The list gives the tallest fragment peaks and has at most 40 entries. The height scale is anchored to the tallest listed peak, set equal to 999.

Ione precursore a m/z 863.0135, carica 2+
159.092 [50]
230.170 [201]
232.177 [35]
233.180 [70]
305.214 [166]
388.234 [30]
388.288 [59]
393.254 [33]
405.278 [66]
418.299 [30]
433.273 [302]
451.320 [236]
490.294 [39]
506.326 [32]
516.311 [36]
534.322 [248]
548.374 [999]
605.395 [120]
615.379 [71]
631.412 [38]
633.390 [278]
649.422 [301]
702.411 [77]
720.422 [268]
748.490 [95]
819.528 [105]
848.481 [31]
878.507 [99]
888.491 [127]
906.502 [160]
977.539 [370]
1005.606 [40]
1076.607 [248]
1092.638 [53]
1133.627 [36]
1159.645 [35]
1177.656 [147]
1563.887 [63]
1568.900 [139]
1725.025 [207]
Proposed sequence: [+304.2071]-QTVSWAVTPK[+304.2071]
Estimated probability: 99%
Precursor error: +0.4 ppm; Bond coverage: 9 of 9; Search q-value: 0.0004; Precursor neutral mass: 1724.012 Da
Peaks accounted for:
451.320,y1
548.374,y2
649.422,y3
748.490,y4
819.528,y5
1005.606,y6
1092.638,y7
433.273,b1
534.322,b2
633.390,b3
720.422,b4
906.502,b5
977.539,b6
1076.607,b7
1177.656,b8
631.412,y3-H2O
516.311,b2-H2O
615.379,b3-H2O
702.411,b4-H2O
888.491,b5-H2O
1159.645,b8-H2O
405.278,a1
506.326,a2
605.395,a3
878.507,a5
1725.025,prec
159.092,immonium W
305.214,tag ion

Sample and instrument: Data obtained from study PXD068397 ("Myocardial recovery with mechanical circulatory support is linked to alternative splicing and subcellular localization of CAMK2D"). The analysed material came from Homo sapiens. Digestion of the proteins employed trypsin. For these measurements the instrument was Q Exactive HF-X. Multiply charged fragments may be listed at their singly charged m/z, since the data were charge-deconvoluted.